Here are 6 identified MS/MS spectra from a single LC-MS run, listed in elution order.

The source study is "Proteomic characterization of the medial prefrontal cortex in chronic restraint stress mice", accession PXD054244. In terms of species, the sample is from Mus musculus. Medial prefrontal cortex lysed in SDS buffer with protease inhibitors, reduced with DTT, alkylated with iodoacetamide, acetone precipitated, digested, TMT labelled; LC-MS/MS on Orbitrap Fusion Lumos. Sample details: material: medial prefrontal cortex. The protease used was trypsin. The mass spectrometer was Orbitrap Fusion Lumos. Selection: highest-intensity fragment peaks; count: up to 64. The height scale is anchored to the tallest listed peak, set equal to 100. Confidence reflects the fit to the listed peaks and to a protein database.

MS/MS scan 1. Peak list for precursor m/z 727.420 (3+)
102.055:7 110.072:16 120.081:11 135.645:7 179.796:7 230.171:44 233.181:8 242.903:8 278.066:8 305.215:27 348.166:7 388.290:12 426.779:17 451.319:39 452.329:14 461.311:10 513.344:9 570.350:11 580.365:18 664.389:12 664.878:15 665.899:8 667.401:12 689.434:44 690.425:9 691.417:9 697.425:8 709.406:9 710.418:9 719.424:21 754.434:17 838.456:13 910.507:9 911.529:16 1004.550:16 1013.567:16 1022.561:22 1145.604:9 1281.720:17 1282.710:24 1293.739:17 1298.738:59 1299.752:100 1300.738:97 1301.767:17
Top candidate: [TMTpro]-K[TMTpro]DSLSMGVSSEK[TMTpro], near certain
Molecular formula: C75[13C]21H165N17[15N]6O30S | Matched intensity: 19%
Assigned peaks: E immonium (102.055) | tag ion (305.215) | b2++ (426.779) | y1 (451.319) | b5++ (570.350) | y2 (580.365) | b7++ (664.389) | y3 (667.401) | y4 (754.434) | y6 (910.507)

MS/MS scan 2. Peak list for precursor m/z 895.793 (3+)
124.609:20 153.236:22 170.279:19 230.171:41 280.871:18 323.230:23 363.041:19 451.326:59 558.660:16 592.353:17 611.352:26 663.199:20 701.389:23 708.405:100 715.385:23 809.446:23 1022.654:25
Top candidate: [TMTpro]-K[TMTpro]GEVSC[Carbamidomethyl]C[Carbamidomethyl]WTC[Carbamidomethyl]TPC[Carbamidomethyl]K[TMTpro], very likely
Molecular formula: C95[13C]21H188N24[15N]6O33S4 | Matched intensity: 52%
Assigned peaks: y1 (451.326) | y2 (611.352) | y3 (708.405) | b7++ (715.385) | y4 (809.446) | b4 (1022.654)

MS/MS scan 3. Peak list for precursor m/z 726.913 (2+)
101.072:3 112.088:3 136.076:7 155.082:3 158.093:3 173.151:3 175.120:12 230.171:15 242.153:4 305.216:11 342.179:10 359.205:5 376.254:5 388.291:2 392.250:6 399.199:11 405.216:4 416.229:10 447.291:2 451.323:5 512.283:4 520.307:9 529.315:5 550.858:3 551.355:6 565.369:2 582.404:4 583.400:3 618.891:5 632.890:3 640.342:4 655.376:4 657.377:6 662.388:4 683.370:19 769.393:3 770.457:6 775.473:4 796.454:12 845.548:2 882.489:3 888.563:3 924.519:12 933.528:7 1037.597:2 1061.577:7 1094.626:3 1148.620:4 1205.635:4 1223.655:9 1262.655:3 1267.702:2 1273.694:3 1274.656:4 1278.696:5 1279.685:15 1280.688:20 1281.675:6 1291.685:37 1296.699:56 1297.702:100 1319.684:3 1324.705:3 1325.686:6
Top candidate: [TMTpro]-SQYLQLGPSR, near certain
Molecular formula: C58[13C]7H106N16[15N]2O19 | Matched intensity: 34%
Assigned peaks: Q immonium (101.072) | R-NH3 immonium (112.088) | Y immonium (136.076) | y1-NH3 (158.093) | y1 (175.120) | tag ion (305.216) | y3-NH3 (342.179) | y3 (359.205) | b1 (392.250) | y4-NH3 (399.199) | internal-QYL (405.216) | y4 (416.229) | y5-NH3 (512.283) | b2 (520.307) | y5 (529.315) | y6-NH3 (640.342) | a3 (655.376) | y6 (657.377) | b3 (683.370) | y7 (770.457) | b4 (796.454) | b5 (924.519) | y8 (933.528) | b6 (1037.597) | y9 (1061.577) | b7 (1094.626) | b9 (1278.696)

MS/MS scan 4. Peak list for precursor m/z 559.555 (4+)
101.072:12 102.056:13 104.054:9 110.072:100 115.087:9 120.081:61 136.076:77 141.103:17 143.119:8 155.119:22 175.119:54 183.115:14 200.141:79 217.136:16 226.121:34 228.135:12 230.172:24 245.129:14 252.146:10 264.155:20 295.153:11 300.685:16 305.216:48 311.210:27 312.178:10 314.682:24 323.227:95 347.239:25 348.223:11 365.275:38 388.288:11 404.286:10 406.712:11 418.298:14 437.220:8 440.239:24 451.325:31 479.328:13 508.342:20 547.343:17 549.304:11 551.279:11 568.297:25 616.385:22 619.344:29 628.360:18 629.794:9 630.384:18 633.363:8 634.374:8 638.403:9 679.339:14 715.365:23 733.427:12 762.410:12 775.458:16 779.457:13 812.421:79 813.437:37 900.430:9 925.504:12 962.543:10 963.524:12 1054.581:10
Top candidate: [TMTpro]-NLYGTQSLELPFQGAHR, very likely
Molecular formula: C94[13C]7H156N26[15N]2O29 | Matched intensity: 38%
Assigned peaks: Q immonium (101.072) | E immonium (102.056) | H immonium (110.072) | F immonium (120.081) | Y immonium (136.076) | y1 (175.119) | y2-NH3 (295.153) | tag ion (305.216) | y2 (312.178) | y7++ (406.712) | y4 (440.239) | y5 (568.297) | y6 (715.365) | y7 (812.421) | y8 (925.504) | b6-H2O (963.524)

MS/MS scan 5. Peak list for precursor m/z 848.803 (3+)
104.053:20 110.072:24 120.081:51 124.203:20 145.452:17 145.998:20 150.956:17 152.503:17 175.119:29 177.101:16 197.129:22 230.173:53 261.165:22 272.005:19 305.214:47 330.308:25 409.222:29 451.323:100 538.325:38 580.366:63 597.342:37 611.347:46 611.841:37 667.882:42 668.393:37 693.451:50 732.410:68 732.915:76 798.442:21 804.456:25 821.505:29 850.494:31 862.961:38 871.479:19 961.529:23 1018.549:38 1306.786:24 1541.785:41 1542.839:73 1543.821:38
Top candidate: [TMTpro]-EREELLFLEMEQLEK[TMTpro], near certain
Molecular formula: C101[13C]14H188N22[15N]4O35S | Matched intensity: 40%
Assigned peaks: M immonium (104.053) | F immonium (120.081) | tag ion (305.214) | y1 (451.323) | y2 (580.366) | b7++ (611.347) | y3 (693.451) | b9++ (732.410) | b9++ isotope (732.915) | y4 (821.505) | b5 (961.529)

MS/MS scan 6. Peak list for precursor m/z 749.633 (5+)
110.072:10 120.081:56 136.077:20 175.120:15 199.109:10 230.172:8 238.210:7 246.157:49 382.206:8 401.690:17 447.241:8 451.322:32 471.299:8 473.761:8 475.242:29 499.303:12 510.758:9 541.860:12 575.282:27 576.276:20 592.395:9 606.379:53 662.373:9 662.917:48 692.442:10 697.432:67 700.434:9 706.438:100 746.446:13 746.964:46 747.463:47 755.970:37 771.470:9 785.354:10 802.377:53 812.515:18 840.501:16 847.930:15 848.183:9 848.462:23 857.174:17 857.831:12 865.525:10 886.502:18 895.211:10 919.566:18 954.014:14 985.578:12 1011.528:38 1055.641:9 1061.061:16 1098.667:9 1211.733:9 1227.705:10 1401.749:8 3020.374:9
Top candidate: [TMTpro]-LRPLVQAELSVLVDVLHRPELLFPENTDAR, very likely
Molecular formula: C163[13C]7H280N44[15N]2O48 | Matched intensity: 67%
Assigned peaks: H immonium (110.072) | F immonium (120.081) | y1 (175.120) | y2 (246.157) | y7++ (401.690) | internal-LLFP (471.299) | b7++ (541.860) | y5 (576.276) | b8++ (606.379) | b9++ (662.917) | b10-H2O++ (697.432) | b10++ (706.438) | b11-H2O++ (746.964) | b11-NH3++ (747.463) | b11++ (755.970) | y7-NH3 (785.354) | y7 (802.377) | b12++ (812.515) | y14++ (847.930) | b20+++ (857.174) | b14++ (919.566) | y16++ (954.014) | y17++ (1011.528) | y18++ (1061.061) | b8 (1211.733)